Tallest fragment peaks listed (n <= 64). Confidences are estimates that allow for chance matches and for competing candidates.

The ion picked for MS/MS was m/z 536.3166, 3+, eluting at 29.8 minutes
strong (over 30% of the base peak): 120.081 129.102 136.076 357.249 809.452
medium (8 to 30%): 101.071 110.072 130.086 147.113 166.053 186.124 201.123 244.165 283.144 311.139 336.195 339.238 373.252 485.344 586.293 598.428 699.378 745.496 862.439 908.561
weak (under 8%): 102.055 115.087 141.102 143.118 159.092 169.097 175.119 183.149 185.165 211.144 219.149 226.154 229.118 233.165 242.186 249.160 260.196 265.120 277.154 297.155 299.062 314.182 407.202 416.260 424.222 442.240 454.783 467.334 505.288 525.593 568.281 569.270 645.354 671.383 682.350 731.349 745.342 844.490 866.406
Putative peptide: GAK(cam)QSGLYFIKPLK
Assignment confidence: 0.50
Not ruled out: (cam)-GAKQSGLYFIKPLK - 0.25
Neutral mass: 1605.928 Da
Peaks accounted for for the first candidate:
a2+ 101.071
F immonium 120.081
y1-H2O+ 129.102
y1-NH3+ 130.086
Y immonium 136.076
y1+ 147.113
PL-CO internal 183.149
PL internal 211.144
KP internal 226.154
y2-H2O+ 242.186
LY-CO internal 249.160
y2+ 260.196
LY internal 277.154
YF-CO internal 283.144
b3-NH3+ 297.155
YF internal 311.139
b3+ 314.182
y3-H2O+ 339.238
y3+ 357.249
y6++ 373.252
LYF internal 424.222
b4+ 442.240
y7++ 454.783
y4-H2O+ 467.334
y4+ 485.344
b6-H2O+ 568.281
b6-NH3+ 569.270
b6+ 586.293
y5+ 598.428
a7+ 671.383
b7-NH3+ 682.350
b7+ 699.378
y6+ 745.496
b8+ 862.439
y7+ 908.561

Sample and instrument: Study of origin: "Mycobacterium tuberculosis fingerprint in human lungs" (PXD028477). The study covers Homo sapiens and Mycobacterium tuberculosis H37Rv. The sample: material: exhaled breath condensate; extract: total protein, trypsin digest. Proteins were subjected to digestion with trypsin. The mass spectrometer was Q Exactive HF-X.